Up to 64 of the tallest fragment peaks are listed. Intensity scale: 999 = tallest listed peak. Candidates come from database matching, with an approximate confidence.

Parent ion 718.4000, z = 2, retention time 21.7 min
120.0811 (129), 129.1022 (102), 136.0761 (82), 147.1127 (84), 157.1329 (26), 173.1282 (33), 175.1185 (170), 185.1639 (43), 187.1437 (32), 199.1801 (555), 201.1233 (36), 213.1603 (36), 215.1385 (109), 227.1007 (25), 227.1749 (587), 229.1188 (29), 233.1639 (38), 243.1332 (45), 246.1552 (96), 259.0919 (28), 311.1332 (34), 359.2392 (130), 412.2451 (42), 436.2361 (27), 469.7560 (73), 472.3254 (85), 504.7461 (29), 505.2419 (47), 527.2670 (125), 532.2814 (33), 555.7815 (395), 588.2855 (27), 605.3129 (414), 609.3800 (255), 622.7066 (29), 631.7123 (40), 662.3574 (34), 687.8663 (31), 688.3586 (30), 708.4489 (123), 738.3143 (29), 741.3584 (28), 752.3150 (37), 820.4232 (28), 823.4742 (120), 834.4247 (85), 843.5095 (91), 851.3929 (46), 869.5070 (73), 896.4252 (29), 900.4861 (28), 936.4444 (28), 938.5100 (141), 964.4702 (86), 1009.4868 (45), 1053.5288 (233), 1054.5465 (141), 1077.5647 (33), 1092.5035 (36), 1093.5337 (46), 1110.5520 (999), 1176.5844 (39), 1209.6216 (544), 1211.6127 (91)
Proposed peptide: LLVGN[+0.9840]DDVHIIAR
Chance of being right: 0.99
Modifications: deamidation on N5; Calculated mass: 1434.7831 Da; Error: +1.6 ppm; Bonds covered: 11 of 12; From protein: E3 ubiquitin-protein ligase HUWE1 (HUWE1, Q7Z6Z7); Taxon: Homo sapiens; Observed mass: 1434.785 Da
Marked peaks:
m/z 175.1185: y1+
m/z 185.1639: int. LV-CO
m/z 199.1801: a2+
m/z 213.1603: int. LV
m/z 227.1749: b2+
m/z 246.1552: y2+
m/z 359.2392: y3+
m/z 412.2451: y7++
m/z 469.7560: y8++
m/z 472.3254: y4+
m/z 527.2670: y9++
m/z 555.7815: y10++
m/z 605.3129: y11++
m/z 609.3800: y5+
m/z 708.4489: y6+
m/z 823.4742: y7+
m/z 938.5100: y8+
m/z 964.4702: b9+
m/z 1053.5288: y9+
m/z 1077.5647: b10+
m/z 1093.5337: y10-NH3+
m/z 1110.5520: y10+
m/z 1209.6216: y11+

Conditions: The sample was sourced from Homo sapiens. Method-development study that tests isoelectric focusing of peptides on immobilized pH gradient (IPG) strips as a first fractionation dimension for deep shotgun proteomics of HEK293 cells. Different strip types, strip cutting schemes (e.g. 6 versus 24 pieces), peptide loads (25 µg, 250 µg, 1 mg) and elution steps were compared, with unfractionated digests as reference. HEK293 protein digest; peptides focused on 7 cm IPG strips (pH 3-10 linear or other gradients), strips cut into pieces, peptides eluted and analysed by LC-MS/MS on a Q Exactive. Conditions of this sample: run type: fraction series; strain: HEK293; material: cells; fraction: 07. Protein digestion was performed with trypsin. Fragmentation was done with HCD.